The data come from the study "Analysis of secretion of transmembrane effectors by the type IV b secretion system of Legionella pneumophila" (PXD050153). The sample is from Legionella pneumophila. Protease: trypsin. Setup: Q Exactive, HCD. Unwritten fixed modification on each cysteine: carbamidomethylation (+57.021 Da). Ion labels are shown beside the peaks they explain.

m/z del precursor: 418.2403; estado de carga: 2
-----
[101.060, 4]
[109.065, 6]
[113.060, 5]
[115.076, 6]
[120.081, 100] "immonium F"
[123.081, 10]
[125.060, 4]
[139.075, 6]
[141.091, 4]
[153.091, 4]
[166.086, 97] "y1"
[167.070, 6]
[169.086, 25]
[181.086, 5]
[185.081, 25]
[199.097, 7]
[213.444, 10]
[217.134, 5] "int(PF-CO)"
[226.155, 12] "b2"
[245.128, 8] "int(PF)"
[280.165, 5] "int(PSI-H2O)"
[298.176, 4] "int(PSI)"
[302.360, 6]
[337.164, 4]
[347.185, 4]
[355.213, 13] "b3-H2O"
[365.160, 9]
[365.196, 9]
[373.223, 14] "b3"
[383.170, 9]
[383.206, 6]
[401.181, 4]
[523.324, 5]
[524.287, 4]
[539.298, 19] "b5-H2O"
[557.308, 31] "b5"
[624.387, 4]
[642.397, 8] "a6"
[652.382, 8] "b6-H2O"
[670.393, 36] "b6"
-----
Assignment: KPFPSIF, probability 85%
Calculated monoisotopic mass: 834.4640 Da
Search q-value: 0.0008
Precursor neutral mass: 834.466 Da
Specificity: one end was not made by the enzyme